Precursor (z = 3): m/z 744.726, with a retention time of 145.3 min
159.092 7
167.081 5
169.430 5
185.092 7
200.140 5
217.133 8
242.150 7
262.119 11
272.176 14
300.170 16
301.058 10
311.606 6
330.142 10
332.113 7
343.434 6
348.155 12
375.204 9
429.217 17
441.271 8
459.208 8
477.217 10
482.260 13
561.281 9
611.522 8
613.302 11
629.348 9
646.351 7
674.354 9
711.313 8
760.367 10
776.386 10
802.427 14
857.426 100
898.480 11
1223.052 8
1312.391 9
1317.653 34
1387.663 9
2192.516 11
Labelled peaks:
y_7: 857.426
y_11: 1317.653
y_7²⁺: 429.217
b_2: 300.170
a_2: 272.176
b_6: 802.427
y_4: 482.260
internal PSY: 348.155
y_5: 613.302
internal FN: 262.119
b_7-NH3: 898.480
internal PFMT: 477.217
y_6: 760.367
internal PSY-H2O: 330.142
b_5: 674.354
internal IFN: 375.204
b_4: 561.281
internal PFMTYA: 711.313
imm(W): 159.092
internal PS: 185.092
internal LQ: 242.150
y_2-H2O: 200.140
internal PS-H2O: 167.081
Putative IDs:
  WIFNLQIPSYLPFMTYAK (near certain, 99%)
Monoisotopic mass: 2231.1489 Da; Cleavages seen: 9 of 17; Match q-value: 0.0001; Protein: Peptidyl-dipeptidase (dcp, Q6MII6); Species: Bdellovibrio bacteriovorus; Order not shown by the fragments: W1-I2, F3-N4, P8-L11, T15-K18

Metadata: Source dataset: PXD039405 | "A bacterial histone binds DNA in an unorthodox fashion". The sample: organism: Bdellovibrio bacteriovorus; material: cells; extract: whole cell extract; method: Q Exactive, HCD, 120 min gradient. Digest: trypsin. Which fragmentation method? HCD.